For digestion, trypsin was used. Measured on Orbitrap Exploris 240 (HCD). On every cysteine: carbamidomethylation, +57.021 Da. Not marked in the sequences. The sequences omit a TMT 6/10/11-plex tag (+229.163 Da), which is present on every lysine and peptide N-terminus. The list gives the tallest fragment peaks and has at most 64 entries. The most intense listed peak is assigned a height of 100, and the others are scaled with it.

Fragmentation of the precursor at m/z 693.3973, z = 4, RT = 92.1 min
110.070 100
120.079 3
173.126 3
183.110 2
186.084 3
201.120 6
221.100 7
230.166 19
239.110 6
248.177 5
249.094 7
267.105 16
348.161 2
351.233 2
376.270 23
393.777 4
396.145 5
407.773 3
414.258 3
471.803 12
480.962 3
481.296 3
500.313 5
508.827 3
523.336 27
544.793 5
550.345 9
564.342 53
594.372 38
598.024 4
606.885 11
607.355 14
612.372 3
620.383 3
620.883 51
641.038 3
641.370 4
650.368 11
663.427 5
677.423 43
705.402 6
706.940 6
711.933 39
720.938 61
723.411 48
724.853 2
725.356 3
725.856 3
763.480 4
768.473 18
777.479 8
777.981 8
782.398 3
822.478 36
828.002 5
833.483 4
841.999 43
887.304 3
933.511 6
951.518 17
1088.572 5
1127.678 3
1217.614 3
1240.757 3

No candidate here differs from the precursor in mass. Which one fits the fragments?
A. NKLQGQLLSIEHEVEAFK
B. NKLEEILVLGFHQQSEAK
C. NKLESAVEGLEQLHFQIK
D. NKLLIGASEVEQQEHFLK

The peptide is NKLQGQLLSIEHEVEAFK (A).

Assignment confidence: very high, 98%
Assigned peaks:
110.07	imm. H
120.08	imm. F
173.13	internal LS-CO
183.11	internal LS-H2O
186.08	internal QG
201.12	internal LS
230.17	tag ion
239.11	internal EH-CO
249.09	internal EH-H2O
267.11	internal EH
351.23	b(2)^2
376.27	y(1)
396.15	internal EHE
407.77	b(3)^2
471.80	b(4)^2
500.31	b(5)^2
523.34	y(2)
544.79	y(7)^2
564.34	b(6)^2
594.37	y(3)
607.36	b(12)^3
612.37	b(7)-NH3^2
620.88	b(7)^2
650.37	b(13)^3
677.42	b(8)^2
705.40	y(4)-H2O
711.93	b(9)-H2O^2
720.94	b(9)^2
723.41	y(4)
768.47	b(10)-H2O^2
777.48	b(10)^2
777.98	b(10)^2 M+1
822.48	y(5)
833.48	b(11)-NH3^2
842.00	b(11)^2
933.51	y(6)-H2O
951.52	y(6)
1088.57	y(7)
1127.68	b(6)
1217.61	y(8)
1240.76	b(7)